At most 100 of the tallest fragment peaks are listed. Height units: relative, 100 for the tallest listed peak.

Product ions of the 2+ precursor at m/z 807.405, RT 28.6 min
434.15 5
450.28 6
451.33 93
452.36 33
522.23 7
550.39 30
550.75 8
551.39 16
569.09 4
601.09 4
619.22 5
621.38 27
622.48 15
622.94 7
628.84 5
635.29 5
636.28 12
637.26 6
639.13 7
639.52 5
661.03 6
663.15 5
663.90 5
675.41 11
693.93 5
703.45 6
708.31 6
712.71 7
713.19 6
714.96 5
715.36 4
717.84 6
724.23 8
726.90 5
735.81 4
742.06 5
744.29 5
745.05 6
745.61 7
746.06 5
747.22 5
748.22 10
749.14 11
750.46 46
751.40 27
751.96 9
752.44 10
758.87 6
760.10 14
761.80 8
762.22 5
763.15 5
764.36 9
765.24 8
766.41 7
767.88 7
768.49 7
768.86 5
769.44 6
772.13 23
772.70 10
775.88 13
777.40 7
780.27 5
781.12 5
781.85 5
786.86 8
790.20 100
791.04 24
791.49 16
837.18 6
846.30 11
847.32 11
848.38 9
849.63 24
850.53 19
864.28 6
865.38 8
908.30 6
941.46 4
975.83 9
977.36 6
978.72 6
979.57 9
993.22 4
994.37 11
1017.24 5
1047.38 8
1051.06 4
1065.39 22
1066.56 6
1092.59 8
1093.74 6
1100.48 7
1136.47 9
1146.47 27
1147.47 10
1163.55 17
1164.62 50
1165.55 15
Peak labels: 451.33 = y1+ +K(+304.21), 550.39 = y2+ +V, 621.38 = y3+ +A, 750.46 = y4+ +E, 849.63 = y5+ +V, 1092.59 = y7+ +NE, 522.23 = b5+, 636.28 = b6+ +N, 864.28 = b8+ +EV, 1163.55 = b11+ +EAV, 619.22 = b6-NH3+, 748.22 = b7-NH3+, 846.30 = b8-H2O+, 847.32 = b8-NH3+, 1047.38 = b10-NH3+, 1146.47 = b11-NH3+, 452.36 = y1+ 13C, 637.26 = b6+ 13C, 751.40 = y4+ 13C, 1093.74 = y7+ 13C, 1147.47 = b11-NH3+ 13C
ID: M(+15.99)DSTANEVEAVK(+304.21) 0.99
Modifications: oxidation on M1 and a TMTpro tag on K12
Share of listed intensity explained: 36%
Backbone bonds with an ion: 7 of 11
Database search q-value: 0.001
Observed mass: 1612.795 Da
Stretches of unproven order: M1-A5

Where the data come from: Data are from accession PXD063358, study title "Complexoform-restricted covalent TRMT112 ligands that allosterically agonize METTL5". Material from Homo sapiens was analysed. Sample conditions: strain: Ramos; material: cells; extract: streptavidin enrichment of probe-labelled proteins (protein-directed ABPP); method: TMT multiplex, MS3, Orbitrap; multiplexed conditions: DMSO or competitors FWG-1A, FWG-1B, FWG-2A, FWG-2B (50 µM, 3 h) followed by alkyne probes FWG-3A, FWG-3B, FWG-4A, FWG-4B (10 µM, 1 h); fraction: 02. Protein digestion was performed with trypsin. Fragmentation = CID. MS2 resolution: low (0.5 m/z tolerance).